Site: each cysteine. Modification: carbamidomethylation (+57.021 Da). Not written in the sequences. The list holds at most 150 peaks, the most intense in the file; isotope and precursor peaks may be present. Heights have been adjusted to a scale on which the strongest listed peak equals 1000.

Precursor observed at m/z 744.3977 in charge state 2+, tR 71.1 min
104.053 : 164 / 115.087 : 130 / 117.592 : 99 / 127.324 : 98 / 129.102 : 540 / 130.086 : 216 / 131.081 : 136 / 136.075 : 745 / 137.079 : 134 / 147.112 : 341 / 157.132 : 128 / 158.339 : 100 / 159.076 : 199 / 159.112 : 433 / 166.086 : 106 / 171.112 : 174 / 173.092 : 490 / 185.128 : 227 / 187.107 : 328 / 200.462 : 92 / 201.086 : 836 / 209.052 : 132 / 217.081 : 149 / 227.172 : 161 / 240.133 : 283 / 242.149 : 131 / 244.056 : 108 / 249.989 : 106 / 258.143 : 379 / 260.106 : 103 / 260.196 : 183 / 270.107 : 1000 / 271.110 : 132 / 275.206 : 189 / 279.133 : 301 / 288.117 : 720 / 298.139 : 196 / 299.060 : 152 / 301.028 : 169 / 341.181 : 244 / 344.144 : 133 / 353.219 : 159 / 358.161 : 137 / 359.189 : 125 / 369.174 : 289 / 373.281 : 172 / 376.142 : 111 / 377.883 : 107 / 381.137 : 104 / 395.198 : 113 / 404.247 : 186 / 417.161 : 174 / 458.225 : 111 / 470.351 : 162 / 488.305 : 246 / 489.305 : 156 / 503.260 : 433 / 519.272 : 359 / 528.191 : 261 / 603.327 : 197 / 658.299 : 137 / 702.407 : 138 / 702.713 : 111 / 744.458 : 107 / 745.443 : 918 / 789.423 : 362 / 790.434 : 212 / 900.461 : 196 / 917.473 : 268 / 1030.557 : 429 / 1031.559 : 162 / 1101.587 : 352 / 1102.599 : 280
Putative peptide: AESVALQSVDDIIK
Confidence: confident, 99%
Formula: C64H110N16O24
Calculated mass: 1486.7879 Da
Error: -4.7 ppm
Backbone bonds with an ion: 10 of 13
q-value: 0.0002
Protein match: Serine/threonine-protein kinase RsbT (rsbT, A0A0K2GEQ4)
Residues: 6-19
Taxon: Nitrospira moscoviensis
Explained peaks:
ion	m/z
y1-H2O	129.102
y1-NH3	130.086
y1	147.112
a2	173.092
b2	201.086
internal SVA-H2O	240.133
internal SVA	258.143
y2	260.196
b3-H2O	270.107
b3-H2O M+1	271.110
b3	288.117
internal DDI	344.144
b4-H2O	369.174
y3	373.281
internal SVDD	417.161
b5	458.225
y4	488.305
y4 M+1	489.305
y5	603.327
y6	702.407
y7	789.423
y8-NH3	900.461
y9	1030.557
y9 M+1	1031.559

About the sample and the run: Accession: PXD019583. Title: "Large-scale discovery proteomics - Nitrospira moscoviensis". The sample was sourced from Nitrospira moscoviensis. Recorded for this sample: run type: fraction series; strain: M-1; genome: NZ_CP011801.1; material: cells; medium: NOB mineral salts medium with nitrite; setting: membrane bioreactor, steady state; extract: soluble protein fraction, high pH reversed-phase fractionated; fraction: high pH fraction 3. Protease used: trypsin. Source instrument: Q Exactive.